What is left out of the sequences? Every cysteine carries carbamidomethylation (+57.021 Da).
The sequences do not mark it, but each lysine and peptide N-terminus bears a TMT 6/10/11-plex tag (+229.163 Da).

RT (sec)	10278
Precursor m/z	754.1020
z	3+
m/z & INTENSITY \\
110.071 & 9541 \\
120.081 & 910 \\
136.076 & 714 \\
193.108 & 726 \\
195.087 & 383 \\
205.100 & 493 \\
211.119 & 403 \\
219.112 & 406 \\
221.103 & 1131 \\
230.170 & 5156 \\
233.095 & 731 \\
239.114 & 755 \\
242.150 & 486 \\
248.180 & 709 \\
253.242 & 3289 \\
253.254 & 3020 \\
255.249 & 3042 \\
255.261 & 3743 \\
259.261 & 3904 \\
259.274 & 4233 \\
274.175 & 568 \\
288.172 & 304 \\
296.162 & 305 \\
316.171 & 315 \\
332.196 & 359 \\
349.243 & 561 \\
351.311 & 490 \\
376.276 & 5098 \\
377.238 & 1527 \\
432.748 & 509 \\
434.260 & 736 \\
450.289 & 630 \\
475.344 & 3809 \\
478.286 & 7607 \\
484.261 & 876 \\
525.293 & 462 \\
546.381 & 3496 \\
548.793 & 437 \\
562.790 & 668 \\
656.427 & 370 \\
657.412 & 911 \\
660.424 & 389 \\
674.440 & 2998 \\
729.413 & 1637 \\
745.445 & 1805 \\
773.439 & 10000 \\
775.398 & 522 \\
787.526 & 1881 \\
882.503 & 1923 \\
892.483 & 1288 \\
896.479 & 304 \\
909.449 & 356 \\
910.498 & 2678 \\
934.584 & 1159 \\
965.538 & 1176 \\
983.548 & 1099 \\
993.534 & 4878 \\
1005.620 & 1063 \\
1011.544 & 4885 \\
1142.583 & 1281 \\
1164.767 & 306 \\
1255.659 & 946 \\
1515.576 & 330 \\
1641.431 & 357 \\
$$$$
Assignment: FTPPTHTMLAFLQAVK (high)
Modifications: only the fixed ones
Formula: C101[13C]8H172N22[15N]2O25S
Intensity explained: 71%
Source protein: Alanine--glyoxylate aminotransferase (MGAL_10B063802, A0A8B6CXJ2)
Location: 288-303
Interpreted peaks: 376.28 (y1); 475.34 (y2); 546.38 (y3); 674.44 (y4); 787.53 (y5); 934.58 (y6); 1005.62 (y7); 377.24 (b1); 478.29 (b2); 773.44 (b5); 910.50 (b6); 1011.54 (b7); 1142.58 (b8); 1255.66 (b9); 656.43 (y4-H2O); 657.41 (y4-NH3); 892.48 (b6-H2O); 993.53 (b7-H2O); 562.79 (b8-H2O^2); 349.24 (a1); 450.29 (a2); 745.45 (a5); 882.50 (a6); 983.55 (a7); 205.10 (internal-TM-CO); 211.12 (internal-TH-CO); 219.11 (internal-AF); 221.10 (internal-TH-H2O); 233.10 (internal-TM); 239.11 (internal-TH); 242.15 (internal-LQ); 296.16 (internal-TPP); 316.17 (internal-MLA); 332.20 (internal-LAF); 110.07 (immonium H); 120.08 (immonium F); 230.17 (cleaved tag)

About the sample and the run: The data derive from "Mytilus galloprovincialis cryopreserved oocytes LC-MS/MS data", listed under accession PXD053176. This one is from Mytilus galloprovincialis. Conditions of this sample: material: oocytes; multiplexed conditions: seawater control, DMSO 1.5 M, ethylene glycol 1.5 M, each cryoprotectant with flash freezing or monitored slow freezing; fraction: 8. The proteins underwent trypsin digestion. Measurements were performed with LTQ Orbitrap Elite as the instrument.